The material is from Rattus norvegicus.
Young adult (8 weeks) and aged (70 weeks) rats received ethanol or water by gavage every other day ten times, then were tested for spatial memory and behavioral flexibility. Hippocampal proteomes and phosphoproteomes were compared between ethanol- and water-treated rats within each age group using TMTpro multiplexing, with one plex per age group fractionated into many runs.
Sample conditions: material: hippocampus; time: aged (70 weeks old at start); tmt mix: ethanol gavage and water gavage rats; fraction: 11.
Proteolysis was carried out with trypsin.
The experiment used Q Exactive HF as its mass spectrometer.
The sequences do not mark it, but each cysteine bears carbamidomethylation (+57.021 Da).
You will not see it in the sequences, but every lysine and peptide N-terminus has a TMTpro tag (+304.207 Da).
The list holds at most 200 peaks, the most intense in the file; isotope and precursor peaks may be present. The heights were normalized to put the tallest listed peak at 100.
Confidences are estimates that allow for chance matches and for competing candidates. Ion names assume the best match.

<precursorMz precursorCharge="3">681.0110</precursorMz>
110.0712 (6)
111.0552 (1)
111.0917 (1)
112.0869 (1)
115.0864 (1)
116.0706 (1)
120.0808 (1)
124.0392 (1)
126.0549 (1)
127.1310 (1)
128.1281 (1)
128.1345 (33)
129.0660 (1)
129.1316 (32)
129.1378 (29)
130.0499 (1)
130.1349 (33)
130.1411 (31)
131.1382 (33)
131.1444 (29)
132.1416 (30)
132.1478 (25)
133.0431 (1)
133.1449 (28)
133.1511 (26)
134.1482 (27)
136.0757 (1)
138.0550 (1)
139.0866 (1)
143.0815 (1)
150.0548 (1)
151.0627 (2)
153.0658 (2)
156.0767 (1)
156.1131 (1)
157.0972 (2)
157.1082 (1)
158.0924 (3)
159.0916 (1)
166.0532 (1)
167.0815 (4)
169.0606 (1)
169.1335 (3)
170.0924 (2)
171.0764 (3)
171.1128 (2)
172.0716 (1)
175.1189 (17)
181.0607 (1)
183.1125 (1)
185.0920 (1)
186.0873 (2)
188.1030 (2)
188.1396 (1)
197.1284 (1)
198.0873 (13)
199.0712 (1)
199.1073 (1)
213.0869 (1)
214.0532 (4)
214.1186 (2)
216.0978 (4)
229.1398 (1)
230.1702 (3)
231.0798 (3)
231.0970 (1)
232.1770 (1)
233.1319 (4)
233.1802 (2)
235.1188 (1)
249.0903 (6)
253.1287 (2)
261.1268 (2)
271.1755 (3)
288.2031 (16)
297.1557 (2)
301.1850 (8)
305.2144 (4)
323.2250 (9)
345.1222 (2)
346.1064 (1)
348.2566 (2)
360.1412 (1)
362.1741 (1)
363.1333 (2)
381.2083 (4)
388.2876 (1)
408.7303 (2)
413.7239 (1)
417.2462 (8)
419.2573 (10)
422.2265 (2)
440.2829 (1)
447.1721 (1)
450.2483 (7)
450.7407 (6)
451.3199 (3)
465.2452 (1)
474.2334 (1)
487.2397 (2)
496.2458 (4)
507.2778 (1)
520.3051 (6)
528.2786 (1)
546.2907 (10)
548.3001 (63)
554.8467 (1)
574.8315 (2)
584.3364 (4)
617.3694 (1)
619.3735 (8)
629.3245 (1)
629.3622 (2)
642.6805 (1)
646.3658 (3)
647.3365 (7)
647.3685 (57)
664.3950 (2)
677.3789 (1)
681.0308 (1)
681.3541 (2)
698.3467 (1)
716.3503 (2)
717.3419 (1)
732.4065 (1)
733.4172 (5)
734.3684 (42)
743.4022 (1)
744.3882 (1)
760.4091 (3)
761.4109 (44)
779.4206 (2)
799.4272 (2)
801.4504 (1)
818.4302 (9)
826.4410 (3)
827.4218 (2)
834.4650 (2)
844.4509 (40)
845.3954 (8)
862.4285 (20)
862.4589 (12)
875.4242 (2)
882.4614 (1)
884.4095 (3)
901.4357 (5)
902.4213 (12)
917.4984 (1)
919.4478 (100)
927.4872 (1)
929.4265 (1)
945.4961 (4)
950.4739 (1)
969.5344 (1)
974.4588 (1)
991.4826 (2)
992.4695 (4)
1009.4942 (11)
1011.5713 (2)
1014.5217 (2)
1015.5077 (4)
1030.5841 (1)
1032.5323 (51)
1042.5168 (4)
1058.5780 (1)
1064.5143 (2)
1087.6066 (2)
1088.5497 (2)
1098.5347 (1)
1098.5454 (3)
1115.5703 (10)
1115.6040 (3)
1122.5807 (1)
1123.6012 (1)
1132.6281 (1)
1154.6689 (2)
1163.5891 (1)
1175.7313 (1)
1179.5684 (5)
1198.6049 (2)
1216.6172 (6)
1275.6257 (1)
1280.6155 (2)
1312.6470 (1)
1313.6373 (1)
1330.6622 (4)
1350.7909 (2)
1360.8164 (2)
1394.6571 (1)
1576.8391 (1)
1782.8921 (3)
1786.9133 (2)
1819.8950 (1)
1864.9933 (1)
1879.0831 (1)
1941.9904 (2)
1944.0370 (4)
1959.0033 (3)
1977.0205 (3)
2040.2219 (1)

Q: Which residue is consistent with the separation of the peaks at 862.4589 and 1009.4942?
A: gap=147.0353; residue=methionine (M) with oxidation; residue mass=147.0354

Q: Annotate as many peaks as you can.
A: imm(R-NH3) at 112.0869; tag reporter at 127.1310; tag reporter at 128.1281; tag reporter at 128.1345; tag reporter at 129.1316; tag reporter at 129.1378; tag reporter at 130.1349; tag reporter at 130.1411; tag reporter at 131.1382; tag reporter at 131.1444; tag reporter at 132.1416; tag reporter at 132.1478; tag reporter at 133.1449; tag reporter at 133.1511; tag reporter at 134.1482; y1-H2O at 157.1082; y1-NH3 at 158.0924; int. LG at 171.1128; y1 at 175.1189; int. GQ at 186.0873; int. NT-CO at 188.1030; int. NT-H2O at 198.0873; int. TE-H2O at 213.0869; int. VN at 214.1186; int. NT at 216.0978; int. TM(+15.99)-H2O at 231.0798; int. TE at 231.0970; int. M(+15.99)L-CO at 233.1319; int. TM(+15.99) at 249.0903; int. M(+15.99)L at 261.1268; y2-NH3 at 271.1755; y2 at 288.2031; cleaved tag at 305.2144; int. NTM(+15.99)-H2O at 345.1222; int. TEE at 360.1412; int. TM(+15.99)L at 362.1741; int. NTM(+15.99) at 363.1333; y3 at 417.2462; b1 at 419.2573; int. STEE at 447.1721; a2 at 520.3051; y4-H2O at 528.2786; y4 at 546.2907; b2 at 548.3001; a3 at 619.3735; y5-H2O at 629.3245; b3-H2O at 629.3622; y5 at 647.3365; b3 at 647.3685; y6-H2O at 716.3503; y6-NH3 at 717.3419; a4 at 733.4172; y6 at 734.3684; b4-H2O at 743.4022; b4-NH3 at 744.3882; b4 at 761.4109; a5 at 834.4650; b5-H2O at 844.4509; y7-NH3 at 845.3954; y7 at 862.4285; b5 at 862.4589; y8-H2O at 901.4357; y8-NH3 at 902.4213; y8 at 919.4478; b6-CH4SO at 945.4961; b6-H2O at 991.4826; b6-NH3 at 992.4695; b6 at 1009.4942; y9-H2O at 1014.5217; y9-NH3 at 1015.5077; y9 at 1032.5323; b7-CH4SO at 1058.5780; y10-CH4SO at 1115.5703; b8-CH4SO at 1115.6040; b7 at 1122.5807; y10 at 1179.5684; y11-CH4SO at 1216.6172; y11 at 1280.6155; y12-CH4SO at 1330.6622; y12 at 1394.6571

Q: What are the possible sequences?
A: NEVNTM(+15.99)LGQSTEELR - 0.99